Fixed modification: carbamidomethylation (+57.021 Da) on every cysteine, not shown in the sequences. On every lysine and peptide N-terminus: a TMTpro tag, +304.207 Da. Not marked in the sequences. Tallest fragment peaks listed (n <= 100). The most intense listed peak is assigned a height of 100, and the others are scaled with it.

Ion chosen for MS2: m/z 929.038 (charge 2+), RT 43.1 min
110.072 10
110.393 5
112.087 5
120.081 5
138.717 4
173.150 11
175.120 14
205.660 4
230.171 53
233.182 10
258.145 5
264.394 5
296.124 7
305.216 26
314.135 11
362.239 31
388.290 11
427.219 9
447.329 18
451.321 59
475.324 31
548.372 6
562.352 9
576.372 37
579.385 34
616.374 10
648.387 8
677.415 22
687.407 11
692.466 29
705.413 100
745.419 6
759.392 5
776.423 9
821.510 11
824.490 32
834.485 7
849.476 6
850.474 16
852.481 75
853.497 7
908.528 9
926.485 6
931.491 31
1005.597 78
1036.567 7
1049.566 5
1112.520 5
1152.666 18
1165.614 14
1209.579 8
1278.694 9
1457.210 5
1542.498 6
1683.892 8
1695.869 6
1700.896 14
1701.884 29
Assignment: GLTEFPSELQK (confident, 99%)
Elemental formula: C72[13C]14H139N15[15N]4O25 | Theoretical neutral mass: 1856.0541 Da | Backbone bonds with an ion: 9 of 10 | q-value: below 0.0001 | Species: Mus musculus | Measured neutral mass: 1856.061 Da
What each peak is:
Imm-F 120.08
internal PSE-H2O 296.12
cleaved tag 305.22
internal PSE 314.14
b1 362.24
internal PSEL 427.22
a2 447.33
y1 451.32
b2 475.32
a3 548.37
y2-NH3 562.35
b3 576.37
y2 579.39
a4 677.42
b4-H2O 687.41
y3 692.47
b4 705.41
y4 821.51
a5 824.49
b5 852.48
y6 1005.60
b7 1036.57
y7 1152.67
b8 1165.61
b9 1278.69

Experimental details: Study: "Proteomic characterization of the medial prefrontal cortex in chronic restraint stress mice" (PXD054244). The sample analysed here came from Mus musculus. Experimental condition: material: medial prefrontal cortex. The proteins were cleaved with trypsin. The measurements were made on Orbitrap Fusion Lumos.